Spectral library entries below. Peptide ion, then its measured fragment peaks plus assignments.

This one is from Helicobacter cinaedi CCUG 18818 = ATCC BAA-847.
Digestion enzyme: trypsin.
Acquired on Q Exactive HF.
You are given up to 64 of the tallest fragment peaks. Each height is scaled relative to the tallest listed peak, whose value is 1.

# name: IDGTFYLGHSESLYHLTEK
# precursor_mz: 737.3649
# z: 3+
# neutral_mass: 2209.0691
M/Z|Relative|ion
110.072|0.76|imm. H
120.081|0.52|imm. F
129.102|0.49|y1-H2O+
130.086|0.20|y1-NH3+
136.076|0.47|imm. Y
147.113|0.48|y1+
157.134|0.20|
173.128|0.18|
183.113|0.46|
189.087|0.40|internal SE-CO
195.088|0.21|internal GH
201.123|0.85|a2+
217.082|1.00|internal SE
228.134|0.52|
229.118|0.82|b2+
244.166|0.60|
256.093|0.20|internal DGT-H2O
258.145|0.23|a3+
274.104|0.23|internal DGT
276.156|0.19|y2+
283.143|0.24|internal FY-CO
286.140|0.25|b3+
288.134|0.34|
311.139|0.23|internal FY
330.166|0.26|internal ESL
369.177|0.21|b4-H2O+
377.203|0.81|y3+
403.161|0.27|
403.229|0.19|
444.209|0.25|
490.289|0.51|y4+
627.348|0.61|y5+
672.335|0.43|y11++
700.848|0.32|y12++
714.429|0.24|
715.429|0.28|
748.386|0.17|y13-H2O++
757.385|0.51|y13++
775.391|0.20|
779.369|0.31|
790.406|0.34|y6+
830.404|0.26|y14-NH3++
838.917|0.38|y14++
852.511|0.31|
878.437|0.34|
903.466|0.22|
912.450|0.31|y15++
915.493|0.31|
916.502|0.60|
982.479|0.19|y17-H2O++
990.528|0.35|y8+
991.507|0.63|
991.992|0.38|
1024.478|0.20|
1029.575|0.19|
1040.000|0.19|y18-H2O++
1040.499|0.31|y18-NH3++
1048.997|0.42|y18++
1119.568|0.23|y9+
1143.621|0.20|
1206.598|0.69|y10+
1343.659|0.20|y11+
1400.679|0.62|y12+
1513.772|0.25|y13+
Posterior probability: 99%

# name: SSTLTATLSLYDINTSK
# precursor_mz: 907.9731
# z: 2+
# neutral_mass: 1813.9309
M/Z|Relative|ion
129.102|0.10|y1-H2O+
136.076|0.08|imm. Y
147.113|0.11|y1+
183.113|0.08|internal LS-H2O
187.144|0.18|internal TL-CO
197.128|0.10|internal TL-H2O
201.123|0.16|internal LS
215.139|0.22|internal TL
216.098|0.09|internal NT
229.119|0.07|internal DI
234.145|0.17|y2+
240.098|0.33|
243.133|0.07|
258.108|0.74|b3-H2O+
276.119|0.21|b3+
284.160|0.11|
298.176|0.12|internal TLT-H2O
304.032|0.07|
316.187|0.08|internal TLT
335.193|0.19|y3+
341.146|0.09|
342.202|0.07|
353.184|0.08|
358.161|0.11|
359.158|0.07|
369.215|0.12|
371.191|0.23|b4-H2O+
389.202|0.09|b4+
392.181|0.11|internal LYD
394.171|0.11|
412.180|0.13|
431.229|0.07|y4-H2O+
432.208|0.11|y4-NH3+
436.219|0.10|
438.231|0.10|
449.235|0.61|y4+
454.231|0.20|
472.238|0.16|b5-H2O+
479.210|0.14|internal SLYD
490.250|0.12|b5+
507.256|0.12|
525.266|0.19|
543.276|0.14|b6-H2O+
562.320|0.47|y5+
592.298|0.09|
608.306|0.13|
626.316|0.16|
644.324|0.12|b7-H2O+
677.346|0.40|y6+
739.392|0.08|
757.413|0.10|b8-H2O+
840.410|0.58|y7+
953.493|0.35|y8+
1022.513|0.08|y9-H2O+
1023.518|0.08|y9-H2O+ M+1
1040.526|1.00|y9+
1093.634|0.08|
1153.611|0.43|y10+
1157.639|0.12|
1254.658|0.53|y11+
1307.692|0.10|y12-H2O+
1325.696|0.39|y12+
1408.731|0.10|y13-H2O+
1426.741|0.30|y13+
Posterior probability: 99%